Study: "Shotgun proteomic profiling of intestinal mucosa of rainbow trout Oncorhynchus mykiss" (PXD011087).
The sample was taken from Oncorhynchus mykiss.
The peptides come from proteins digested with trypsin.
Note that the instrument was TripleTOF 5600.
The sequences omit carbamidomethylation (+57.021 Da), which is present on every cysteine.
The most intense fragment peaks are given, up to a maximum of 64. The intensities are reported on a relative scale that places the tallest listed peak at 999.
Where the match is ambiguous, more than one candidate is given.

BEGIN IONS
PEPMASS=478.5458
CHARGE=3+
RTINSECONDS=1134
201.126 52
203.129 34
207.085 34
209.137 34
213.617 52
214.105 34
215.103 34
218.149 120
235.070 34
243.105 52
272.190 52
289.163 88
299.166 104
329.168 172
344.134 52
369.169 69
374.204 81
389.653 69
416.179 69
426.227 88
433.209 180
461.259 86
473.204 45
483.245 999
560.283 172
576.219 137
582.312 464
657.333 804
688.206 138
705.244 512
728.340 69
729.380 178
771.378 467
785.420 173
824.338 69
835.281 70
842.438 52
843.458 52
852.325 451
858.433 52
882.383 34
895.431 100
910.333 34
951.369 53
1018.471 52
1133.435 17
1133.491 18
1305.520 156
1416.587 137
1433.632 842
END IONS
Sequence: KGDDCEFVGHNR
Posterior probability: 0.99
Could also be: none
Mods: only the fixed ones
Precursor error: +0.1 ppm
Bonds covered: 9 of 11
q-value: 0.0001
Source protein: Elongation factor Tu (LOC110487430, A0A8C7PEZ1)
Protein's organism: Oncorhynchus mykiss
Measured neutral mass: 1432.616 Da
Residues whose order the peaks leave open: G2-D3, N11-R12
Labelled peaks:
| m/z | ion |
|---|---|
| 213.62 | y3^2+ |
| 289.16 | y2 |
| 416.18 | b4 |
| 426.23 | y3 |
| 433.21 | int(EFVG) |
| 483.25 | y4 |
| 576.22 | b5 |
| 582.31 | y5 |
| 705.24 | b6 |
| 729.38 | y6 |
| 835.28 | b7-17 |
| 852.33 | b7 |
| 858.43 | y7 |
| 951.37 | b8 |
| 1018.47 | y8 |
| 1133.49 | y9 |
| 1305.52 | y11 |
| 1433.63 | precursor |